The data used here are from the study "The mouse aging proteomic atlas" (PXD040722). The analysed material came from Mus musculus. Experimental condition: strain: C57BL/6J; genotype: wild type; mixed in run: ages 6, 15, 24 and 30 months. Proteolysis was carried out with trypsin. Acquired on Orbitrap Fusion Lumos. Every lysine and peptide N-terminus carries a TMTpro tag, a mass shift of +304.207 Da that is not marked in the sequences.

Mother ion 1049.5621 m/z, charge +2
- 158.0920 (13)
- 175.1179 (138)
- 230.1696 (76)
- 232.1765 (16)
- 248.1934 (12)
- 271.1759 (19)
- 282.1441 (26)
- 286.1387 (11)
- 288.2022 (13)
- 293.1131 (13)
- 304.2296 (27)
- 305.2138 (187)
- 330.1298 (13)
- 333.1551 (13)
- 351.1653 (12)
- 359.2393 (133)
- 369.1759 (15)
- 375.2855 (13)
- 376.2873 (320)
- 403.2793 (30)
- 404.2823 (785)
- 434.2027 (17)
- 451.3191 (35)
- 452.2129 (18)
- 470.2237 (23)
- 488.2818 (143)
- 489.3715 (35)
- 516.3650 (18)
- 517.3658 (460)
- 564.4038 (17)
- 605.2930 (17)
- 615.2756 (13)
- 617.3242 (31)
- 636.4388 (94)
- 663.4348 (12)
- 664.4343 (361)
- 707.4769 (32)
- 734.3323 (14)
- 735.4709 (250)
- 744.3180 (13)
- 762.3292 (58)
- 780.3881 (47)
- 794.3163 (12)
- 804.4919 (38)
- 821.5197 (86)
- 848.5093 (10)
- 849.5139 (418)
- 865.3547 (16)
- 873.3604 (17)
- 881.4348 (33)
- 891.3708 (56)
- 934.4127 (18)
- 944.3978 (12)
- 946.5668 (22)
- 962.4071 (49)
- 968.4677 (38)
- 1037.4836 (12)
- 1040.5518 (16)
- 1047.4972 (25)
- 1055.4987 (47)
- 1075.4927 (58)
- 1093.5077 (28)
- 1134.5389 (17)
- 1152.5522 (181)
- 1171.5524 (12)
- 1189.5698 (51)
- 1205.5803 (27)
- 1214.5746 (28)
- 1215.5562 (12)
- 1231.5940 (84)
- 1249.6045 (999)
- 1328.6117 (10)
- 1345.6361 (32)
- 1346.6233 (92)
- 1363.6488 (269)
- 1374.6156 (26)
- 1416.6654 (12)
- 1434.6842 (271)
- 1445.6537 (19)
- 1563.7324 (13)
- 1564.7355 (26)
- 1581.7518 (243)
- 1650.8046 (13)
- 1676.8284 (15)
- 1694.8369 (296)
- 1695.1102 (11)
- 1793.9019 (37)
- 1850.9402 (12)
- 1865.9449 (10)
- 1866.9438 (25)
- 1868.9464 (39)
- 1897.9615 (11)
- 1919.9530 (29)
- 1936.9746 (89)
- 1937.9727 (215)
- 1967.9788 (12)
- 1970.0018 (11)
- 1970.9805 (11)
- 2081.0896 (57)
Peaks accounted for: 158.0920 [y1-NH3+], 175.1179 [y1+], 271.1759 [y2-NH3+], 282.1441 [int. PPS], 288.2022 [y2+], 293.1131 [int. YE], 305.2138 [cleaved tag], 330.1298 [int. EEA], 333.1551 [int. FAN], 359.2393 [y3+], 369.1759 [int. PPSS], 376.2873 [a1+], 404.2823 [b1+], 470.2237 [int. PPSST], 488.2818 [y4+], 489.3715 [a2+], 517.3658 [b2+], 617.3242 [y5+], 636.4388 [a3+], 664.4343 [b3+], 707.4769 [a4+], 735.4709 [b4+], 780.3881 [y6+], 821.5197 [a5+], 849.5139 [b5+], 881.4348 [y7+], 946.5668 [b6+], 968.4677 [y8+], 1037.4836 [y9-H2O+], 1040.5518 [prec-H2O++], 1055.4987 [y9+], 1134.5389 [y10-H2O+], 1152.5522 [y10+], 1231.5940 [y11-H2O+], 1249.6045 [y11+], 1345.6361 [y12-H2O+], 1346.6233 [y12-NH3+], 1363.6488 [y12+], 1416.6654 [y13-H2O+], 1434.6842 [y13+], 1563.7324 [y14-H2O+], 1564.7355 [y14-NH3+], 1581.7518 [y14+], 1676.8284 [y15-H2O+], 1694.8369 [y15+], 1793.9019 [b14-NH3+]
Candidate peptides:
1. VLFANPPSSTYEEALR - 99%
PTMs: only the fixed ones; Calculated monoisotopic mass: 2097.1067 Da; Precursor neutral mass: 2097.110 Da